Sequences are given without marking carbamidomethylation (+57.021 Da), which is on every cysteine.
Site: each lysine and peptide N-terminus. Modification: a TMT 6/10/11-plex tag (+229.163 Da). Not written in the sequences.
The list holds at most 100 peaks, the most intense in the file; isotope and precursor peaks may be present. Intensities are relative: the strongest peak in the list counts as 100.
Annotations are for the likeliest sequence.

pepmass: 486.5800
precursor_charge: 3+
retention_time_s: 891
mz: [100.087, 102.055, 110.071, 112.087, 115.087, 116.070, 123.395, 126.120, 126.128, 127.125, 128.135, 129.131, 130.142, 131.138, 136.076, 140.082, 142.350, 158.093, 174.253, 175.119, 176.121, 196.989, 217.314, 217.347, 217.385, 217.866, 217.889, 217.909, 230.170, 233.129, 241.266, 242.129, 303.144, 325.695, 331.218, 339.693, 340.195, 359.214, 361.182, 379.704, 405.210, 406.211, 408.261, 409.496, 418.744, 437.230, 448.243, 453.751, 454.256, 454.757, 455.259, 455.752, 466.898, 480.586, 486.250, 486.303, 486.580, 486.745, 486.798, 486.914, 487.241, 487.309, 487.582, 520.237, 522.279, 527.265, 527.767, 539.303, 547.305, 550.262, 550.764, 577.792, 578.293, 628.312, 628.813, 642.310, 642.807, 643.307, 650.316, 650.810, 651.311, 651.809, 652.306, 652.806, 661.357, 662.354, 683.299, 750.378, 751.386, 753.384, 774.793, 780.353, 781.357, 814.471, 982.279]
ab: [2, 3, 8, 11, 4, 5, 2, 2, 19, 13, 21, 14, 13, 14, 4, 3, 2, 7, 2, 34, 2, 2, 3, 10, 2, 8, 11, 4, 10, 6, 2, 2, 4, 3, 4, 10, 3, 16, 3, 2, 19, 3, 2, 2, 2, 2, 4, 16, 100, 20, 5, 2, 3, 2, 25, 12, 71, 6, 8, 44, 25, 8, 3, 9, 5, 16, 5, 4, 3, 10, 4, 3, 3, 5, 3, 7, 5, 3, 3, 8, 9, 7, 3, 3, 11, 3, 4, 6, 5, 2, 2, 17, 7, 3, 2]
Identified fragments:
- 175.119: y1 +R
- 405.210: y3 +TE
- 520.237: y4 +D
- 683.299: y5 +Y
- 780.353: y6 +P
- 550.262: y8^2+ +YR
- 359.214: b1 +E
- 522.279: b2 +Y
- 339.693: b3^2+ +R
- 527.265: b6^2+ +PYD
- 577.792: b7^2+ +T
- 642.310: b8^2+ +E
- 158.093: y1-NH3
- 661.357: b3-NH3
- 379.704: b4-NH3^2+
- 331.218: a1
- 486.580: parent^3+
- 102.055: Imm-E
- 112.087: Imm-R-NH3
- 136.076: Imm-Y
- 230.170: tag ion
- 126.120: reporter ion
- 126.128: reporter ion
- 127.125: reporter ion
- 128.135: reporter ion
- 129.131: reporter ion
- 130.142: reporter ion
- 131.138: reporter ion
- 176.121: y1 13C
- 340.195: b3^2+ 13C
- 406.211: y3 13C
- 486.914: parent^3+ 13C
- 527.767: b6^2+ 13C
- 550.764: y8^2+ 13C
- 578.293: b7^2+ 13C
- 642.807: b8^2+ 13C
- 643.307: b8^2+ 13C2
- 781.357: y6 13C
Suggested sequence: EYRPYDTER (confidence 99%)
Calculated mass: 1456.7149 Da | Precursor mass error: +2.2 ppm | Share of listed intensity explained: 52% | Species: Rattus norvegicus | Order not fixed by the main ion series: none

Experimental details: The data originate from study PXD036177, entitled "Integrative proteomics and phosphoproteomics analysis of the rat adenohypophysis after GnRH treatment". The sample originates from Rattus norvegicus. Recorded for this sample: material: adenohypophysis; multiplexed conditions: negative control and GnRH (gonadorelin) treated. The peptides come from proteins digested with trypsin. Recorded with HCD fragmentation (instrument: Q Exactive HF).